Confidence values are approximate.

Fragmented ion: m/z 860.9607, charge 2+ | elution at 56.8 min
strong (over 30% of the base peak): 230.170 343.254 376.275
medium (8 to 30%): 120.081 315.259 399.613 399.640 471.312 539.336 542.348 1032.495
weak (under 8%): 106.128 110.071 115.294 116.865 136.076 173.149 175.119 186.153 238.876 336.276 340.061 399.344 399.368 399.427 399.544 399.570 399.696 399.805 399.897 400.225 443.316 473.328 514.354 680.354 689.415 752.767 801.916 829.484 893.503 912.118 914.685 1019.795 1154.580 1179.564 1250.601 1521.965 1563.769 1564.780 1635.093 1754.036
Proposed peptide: (tmt)-LQAFGFC(cam)EYK(tmt) - 99%
Modifications: a TMT 6/10/11-plex tag on the N-terminus, carbamidomethylation on C7 and a TMT 6/10/11-plex tag on K10
Calculated monoisotopic mass: 1719.9060 Da
Bond coverage: 7 of 9
Peaks accounted for: 120.081: imm F | 136.076: imm Y | 230.170: tag ion | 315.259: a1 | 343.254: b1 | 376.275: y1 | 443.316: a2 | 471.312: b2 | 514.354: a3 | 539.336: y2 | 542.348: b3 | 689.415: b4 | 893.503: b6 | 1032.495: y6 | 1179.564: y7 | 1250.601: y8

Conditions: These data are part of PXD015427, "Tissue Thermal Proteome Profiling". The sample was obtained from Rattus norvegicus. The digest was prepared with trypsin. MS2 spectra: HCD, acquired on Q Exactive.